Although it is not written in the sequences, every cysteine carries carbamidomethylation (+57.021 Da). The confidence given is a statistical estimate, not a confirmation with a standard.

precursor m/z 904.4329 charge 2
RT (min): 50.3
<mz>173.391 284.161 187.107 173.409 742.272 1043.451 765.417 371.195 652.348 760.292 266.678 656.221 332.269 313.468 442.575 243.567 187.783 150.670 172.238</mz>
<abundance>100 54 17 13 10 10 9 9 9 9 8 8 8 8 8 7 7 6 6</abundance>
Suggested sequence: YLLDFLPSNNMESPPA (confidence 90%)
Modifications: none | Formula: C82H122N18O26S | Specificity: one end was not made by the enzyme
Peak identities: y2 (187.107), y3 (284.161), y4 (371.195), b6 (765.417), y10 (1043.451)

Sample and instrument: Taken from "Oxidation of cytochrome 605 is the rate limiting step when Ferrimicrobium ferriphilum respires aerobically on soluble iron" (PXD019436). The sample under study is from Ferrimicrobium acidiphilum DSM 19497. Experimental condition: run type: fraction series; strain: DSM 19497; material: cells; fraction: basic reverse phase fraction 02. Protein cleavage by trypsin. Setup: Orbitrap Fusion, HCD.